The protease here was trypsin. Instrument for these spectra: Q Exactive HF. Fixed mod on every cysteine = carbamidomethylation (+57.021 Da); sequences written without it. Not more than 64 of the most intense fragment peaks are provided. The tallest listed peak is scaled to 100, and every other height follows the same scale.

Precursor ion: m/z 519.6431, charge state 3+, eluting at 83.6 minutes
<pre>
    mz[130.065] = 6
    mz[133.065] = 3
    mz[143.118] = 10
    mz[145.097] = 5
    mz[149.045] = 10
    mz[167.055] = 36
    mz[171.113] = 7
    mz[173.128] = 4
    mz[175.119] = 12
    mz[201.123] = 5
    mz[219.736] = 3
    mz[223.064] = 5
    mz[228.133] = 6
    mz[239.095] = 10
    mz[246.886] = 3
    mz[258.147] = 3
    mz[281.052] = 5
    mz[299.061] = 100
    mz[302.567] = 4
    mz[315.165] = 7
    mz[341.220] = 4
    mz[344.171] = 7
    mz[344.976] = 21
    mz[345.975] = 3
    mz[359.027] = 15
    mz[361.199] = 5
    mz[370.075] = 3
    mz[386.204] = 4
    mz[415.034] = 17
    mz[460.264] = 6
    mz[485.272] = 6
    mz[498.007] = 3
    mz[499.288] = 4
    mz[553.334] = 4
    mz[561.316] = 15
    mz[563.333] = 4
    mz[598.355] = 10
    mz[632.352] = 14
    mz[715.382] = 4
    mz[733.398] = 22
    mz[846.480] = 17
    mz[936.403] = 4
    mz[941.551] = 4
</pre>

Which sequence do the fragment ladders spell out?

Converting the precursor at m/z 519.6431 (3+) to neutral mass gives 1555.907 Da.

y series (read from the C-terminus; start 19.018, water plus a proton):
y1 175.119: +156.101 = R
y2 361.199: +186.080 = W
y3 460.264: +99.065 = V
y4 561.316: +101.052 = T
y5 632.352: +71.036 = A
y6 733.398: +101.046 = T
y7 846.480: +113.082 = L/I
The gap from the last y ion to the whole peptide (MH+) is 710.43, which corresponds to a stretch that the mass alone does not identify

From the N-terminus, the b series, with one proton (1.007) as its origin:
b2 171.113: +170.106 = a mass that would fit A + V, or G + L/I
b3 258.147: +87.034 = S
b5 485.272: +227.125 = a mass that would fit A + R, or L/I + N, or Q + V
b6 598.355: +113.083 = L/I

b 598.355 plus y 846.480 differs from the neutral mass plus two protons by 113.09 = L/I

Partial sequence: [170.106 Da]S[227.125 Da]LLLTATVWR. L = Leu or Ile.

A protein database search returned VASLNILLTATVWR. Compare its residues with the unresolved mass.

Gap 170.106 -> VA (170.106)
Gap 227.125 -> LN (227.127)
Whole peptide: calculated 1555.909 Da, measured 1555.907.

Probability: 0.99
Explained peaks: y6 (733.398) | y7 (846.480) | y4 (561.316) | y5 (632.352) | y1 (175.119) | b6 (598.355) | a2 (143.118) | b2 (171.113) | int SLN (315.165) | y2-NH3 (344.171) | b5 (485.272) | y3 (460.264) | y2 (361.199) | y8-H2O (941.551) | int LNI (341.220) | int ASLN (386.204) | y6-H2O (715.382) | b3 (258.147)